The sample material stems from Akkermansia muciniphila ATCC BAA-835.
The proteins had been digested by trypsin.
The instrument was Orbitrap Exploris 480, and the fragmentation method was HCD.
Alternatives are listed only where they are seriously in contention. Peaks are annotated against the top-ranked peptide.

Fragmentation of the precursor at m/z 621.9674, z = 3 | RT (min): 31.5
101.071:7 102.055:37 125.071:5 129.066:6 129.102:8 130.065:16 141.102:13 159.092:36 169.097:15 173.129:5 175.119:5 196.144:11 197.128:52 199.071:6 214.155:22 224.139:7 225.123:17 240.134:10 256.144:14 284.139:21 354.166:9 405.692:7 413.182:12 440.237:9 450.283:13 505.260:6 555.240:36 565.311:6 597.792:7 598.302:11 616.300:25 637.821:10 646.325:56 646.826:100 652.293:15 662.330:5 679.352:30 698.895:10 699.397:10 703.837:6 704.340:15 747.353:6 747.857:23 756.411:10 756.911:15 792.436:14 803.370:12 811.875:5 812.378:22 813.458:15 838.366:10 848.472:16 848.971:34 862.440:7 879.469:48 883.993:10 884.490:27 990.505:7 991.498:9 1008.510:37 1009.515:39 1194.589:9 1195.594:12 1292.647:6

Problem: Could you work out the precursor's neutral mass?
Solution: Evaluating 3 × (m/z − 1.00728) gives 1862.880 Da.

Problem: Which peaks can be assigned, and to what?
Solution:
101.071	a(1)
102.055	E immonium
129.102	y(1)-H2O
159.092	W immonium
214.155	a(2)
224.139	b(2)-H2O
225.123	b(2)-NH3
256.144	int. PW-CO
284.139	int. PW
354.166	b(3)-NH3
413.182	int. PWE
440.237	y(7)(2+)
450.283	y(3)
555.240	b(5)-H2O
565.311	y(4)
646.325	y(10)(2+)
652.293	b(6)-H2O
662.330	y(5)-NH3
679.352	y(5)
703.837	y(11)(2+)
747.353	y(12)(2+)
792.436	y(6)
803.370	y(13)-NH3(2+)
811.875	y(13)(2+)
838.366	b(7)-H2O
862.440	y(7)-NH3
879.469	y(7)
990.505	y(8)-H2O
1008.510	y(8)
1009.515	y(8) 13C
1194.589	y(9)
1195.594	y(9) 13C

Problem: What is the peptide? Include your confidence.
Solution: QLESDPWESINDRFK
Match confidence: very strong
Other contenders: none found

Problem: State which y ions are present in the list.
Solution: y3, y4, y5, y6, y7, y8, y9, y10, y11, y12 and y13.

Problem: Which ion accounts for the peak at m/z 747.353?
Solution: m/z 747.353 represents y(12)(2+), namely the last 12 residues (SDPWESINDRFK), charge 2+.